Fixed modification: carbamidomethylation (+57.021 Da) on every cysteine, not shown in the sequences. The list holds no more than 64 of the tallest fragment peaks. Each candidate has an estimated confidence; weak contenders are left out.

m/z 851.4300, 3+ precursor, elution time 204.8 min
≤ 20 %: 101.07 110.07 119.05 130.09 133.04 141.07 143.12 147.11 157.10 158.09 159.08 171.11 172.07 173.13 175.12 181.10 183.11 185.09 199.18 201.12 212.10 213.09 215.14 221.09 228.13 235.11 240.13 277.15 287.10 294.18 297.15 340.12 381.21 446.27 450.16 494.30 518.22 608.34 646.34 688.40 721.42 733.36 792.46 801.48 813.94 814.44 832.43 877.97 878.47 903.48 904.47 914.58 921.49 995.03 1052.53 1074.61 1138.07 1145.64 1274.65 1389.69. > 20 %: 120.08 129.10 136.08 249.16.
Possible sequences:
1) LYGNDFSQTTISRFEALNLSFK at M+1, more likely than not
2) LYGN[+0.9840]DFSQTTISRFEALNLSFK, less likely
Matched peaks for the first candidate: 147.11 (y1) | 294.18 (y2) | 381.21 (y3) | 494.30 (y4) | 608.34 (y5) | 721.42 (y6) | 792.46 (y7) | 921.49 (y8) | 813.94 (y14^2) | 877.97 (y15^2) | 995.03 (y17^2) | 1052.53 (y18^2) | 1138.07 (y20^2) | 277.15 (b2) | 129.10 (y1-18) | 130.09 (y1-17) | 903.48 (y8-18) | 904.47 (y8-17) | 733.36 (b13-18^2) | 249.16 (a2) | 172.07 (internal GN) | 173.13 (internal IS-28) | 183.11 (internal IS-18) | 201.12 (internal IS) | 215.14 (internal TI) | 221.09 (internal YG) | 228.13 (internal LN) | 235.11 (internal FS) | 287.10 (internal GND) | 450.16 (internal YGND) | 101.07 (Q immonium) | 120.08 (F immonium) | 136.08 (Y immonium) | 814.44 (y14^2 iso1) | 878.47 (y15^2 iso1)

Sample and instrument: Organism of origin: Homo sapiens. The sample: material: peripheral blood mononuclear cells; treatment: inflammatory stimulation plus dexamethasone; extract: nuclear proteins; method: Q Exactive LC-MS/MS. Proteins were cut into peptides with trypsin. Fragmentation mode: HCD.